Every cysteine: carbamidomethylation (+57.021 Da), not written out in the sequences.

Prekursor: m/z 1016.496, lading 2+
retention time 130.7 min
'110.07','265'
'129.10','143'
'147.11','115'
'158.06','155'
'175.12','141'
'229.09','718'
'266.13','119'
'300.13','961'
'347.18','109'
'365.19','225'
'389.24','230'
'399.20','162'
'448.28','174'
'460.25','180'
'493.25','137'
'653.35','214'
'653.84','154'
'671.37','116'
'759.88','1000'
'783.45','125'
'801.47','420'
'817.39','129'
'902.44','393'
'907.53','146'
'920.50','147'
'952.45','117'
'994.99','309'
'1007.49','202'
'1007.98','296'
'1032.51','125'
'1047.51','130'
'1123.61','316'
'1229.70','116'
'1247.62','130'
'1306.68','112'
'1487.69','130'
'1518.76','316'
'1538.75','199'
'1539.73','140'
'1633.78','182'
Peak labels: 147.11 -> y1 +K, 389.24 -> y3 +LE, 920.50 -> y8, 1306.68 -> y12, 653.84 -> y12++, 1518.76 -> y14 +PD, 759.88 -> y14++, 1633.78 -> y15 +D, 817.39 -> y15++, 158.06 -> b2 +(+43.01)-GG, 229.09 -> b3 +A, 300.13 -> b4 +A, 399.20 -> b5 +V, 129.10 -> y1-H2O, 1032.51 -> y9-NH3, 1007.49 -> precursor-H2O++, 1007.98 -> precursor-NH3++, 110.07 -> imm. H
Candidate: (+43.01)-GGAAVDPDSGLEHSAHVLEK
How sure: 0.99
Not ruled out: n/a
Mods: carbamylation on the N-terminus
Monoisotopic mass: 2030.9657 Da
Intensity explained: 57%
Bond coverage: 9 of 19
Protein match: Poly [ADP-ribose] polymerase 1 (PARP1, P09874)
Protein's organism: Homo sapiens
Neutral mass: 2030.977 Da

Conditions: Biological source: Homo sapiens. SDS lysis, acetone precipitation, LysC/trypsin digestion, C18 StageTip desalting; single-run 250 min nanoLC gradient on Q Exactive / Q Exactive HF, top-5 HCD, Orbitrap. Sample conditions: material: cell line; strain: SNU119. The proteins underwent trypsin digestion. Fragmented using HCD.